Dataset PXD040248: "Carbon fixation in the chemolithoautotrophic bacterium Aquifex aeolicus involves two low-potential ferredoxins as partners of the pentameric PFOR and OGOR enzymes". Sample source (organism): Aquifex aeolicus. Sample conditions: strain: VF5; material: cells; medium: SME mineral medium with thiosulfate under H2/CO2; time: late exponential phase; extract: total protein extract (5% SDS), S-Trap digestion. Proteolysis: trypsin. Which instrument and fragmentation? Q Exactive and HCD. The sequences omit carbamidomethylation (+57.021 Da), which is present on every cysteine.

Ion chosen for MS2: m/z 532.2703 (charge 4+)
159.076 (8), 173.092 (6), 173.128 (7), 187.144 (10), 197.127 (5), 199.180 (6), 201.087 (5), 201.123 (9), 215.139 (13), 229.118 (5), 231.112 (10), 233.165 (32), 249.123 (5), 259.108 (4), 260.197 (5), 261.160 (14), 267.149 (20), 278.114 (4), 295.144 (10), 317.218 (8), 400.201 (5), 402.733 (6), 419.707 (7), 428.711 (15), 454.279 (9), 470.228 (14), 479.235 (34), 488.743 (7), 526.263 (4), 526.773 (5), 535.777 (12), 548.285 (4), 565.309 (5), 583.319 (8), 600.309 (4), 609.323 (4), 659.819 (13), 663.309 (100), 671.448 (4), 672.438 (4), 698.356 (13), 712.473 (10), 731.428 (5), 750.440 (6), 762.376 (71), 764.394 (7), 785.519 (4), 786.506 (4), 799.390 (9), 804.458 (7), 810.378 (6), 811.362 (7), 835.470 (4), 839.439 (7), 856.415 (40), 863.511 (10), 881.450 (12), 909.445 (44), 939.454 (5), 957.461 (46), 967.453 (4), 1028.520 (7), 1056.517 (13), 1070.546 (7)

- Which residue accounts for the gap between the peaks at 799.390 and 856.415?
  The match is glycine (G): gap 57.025, residue mass 57.021.

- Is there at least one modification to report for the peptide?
  None.

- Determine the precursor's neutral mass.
  First m/z − 1.00728, then × 4: 2125.052 Da.

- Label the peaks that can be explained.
  159.076: int TG, 187.144: int LT-CO, 197.127: int LT-H2O, 215.139: int LT, 233.165: int FL-CO, 260.197: y2, 261.160: int FL, 267.149: int FF-CO, 295.144: int FF, 317.218: y3, 400.201: y7 2+, 419.707: y8-H2O 2+, 428.711: y8 2+, 454.279: y4, 470.228: y9-H2O 2+, 479.235: y9 2+, 526.773: y10-H2O 2+, 535.777: y10 2+, 548.285: b4, 565.309: y5-H2O, 583.319: y5, 600.309: y11-H2O 2+, 663.309: b5, 762.376: b6, 799.390: y7, 856.415: y8, 881.450: a7, 909.445: b7, 939.454: y9-H2O, 957.461: y9, 1028.520: a8, 1056.517: b8, 1070.546: y10

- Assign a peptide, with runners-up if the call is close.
  LRDYDVFFLTGTDEHGLK
Reliability: very strong, 99%

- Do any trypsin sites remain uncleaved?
  1 left uncut: after R2.

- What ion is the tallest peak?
  It is b5 at m/z 663.309: the first 5 residues (LRDYD), charge 1+.

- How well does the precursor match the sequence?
  m/z (calc) = 532.2693; error = +1.9 ppm.